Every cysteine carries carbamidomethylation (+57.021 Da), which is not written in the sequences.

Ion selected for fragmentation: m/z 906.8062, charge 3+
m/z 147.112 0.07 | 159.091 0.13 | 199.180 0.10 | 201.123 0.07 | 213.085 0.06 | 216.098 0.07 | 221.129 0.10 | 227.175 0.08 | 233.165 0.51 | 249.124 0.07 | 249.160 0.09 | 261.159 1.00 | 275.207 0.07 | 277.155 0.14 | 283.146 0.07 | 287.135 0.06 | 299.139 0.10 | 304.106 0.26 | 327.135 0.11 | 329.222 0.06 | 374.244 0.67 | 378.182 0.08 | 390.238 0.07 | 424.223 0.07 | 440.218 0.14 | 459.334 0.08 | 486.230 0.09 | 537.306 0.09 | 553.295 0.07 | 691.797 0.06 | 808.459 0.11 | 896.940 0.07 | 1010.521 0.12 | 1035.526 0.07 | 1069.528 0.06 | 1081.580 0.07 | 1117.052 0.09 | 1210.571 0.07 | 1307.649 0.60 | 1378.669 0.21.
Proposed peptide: LFLIYYISAQQAPSEADLEQYKK
P(correct): 0.90
Mods: none; Elemental formula: C127H192N28O38; Monoisotopic mass: 2717.3952 Da; Intensity explained: 73%; Bond coverage: 9 of 22; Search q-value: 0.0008; From protein: Sec1 family domain-containing protein 1 (SCFD1, A0AAA9RXC4); Location: 455-477; Neutral mass: 2717.397 Da
Peak identities:
147.11	y1
275.21	y2
808.46	y6
1210.57	y10
1307.65	y11
1378.67	y12
896.94	y16++
261.16	b2
374.24	b3
233.17	a2
199.18	LI-CO internal
201.12	IS internal
227.18	LI internal
249.16	IY-CO internal
277.16	IY internal
287.14	SAQ internal
299.14	YY-CO internal
327.14	YY internal
390.24	LIY internal
440.22	IYY internal
537.31	FLIY internal

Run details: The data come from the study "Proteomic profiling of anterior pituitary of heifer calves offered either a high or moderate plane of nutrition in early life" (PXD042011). The sample was sourced from Bos taurus. Protease for the digest: trypsin. Note that the data were acquired on Q Exactive HF with HCD fragmentation.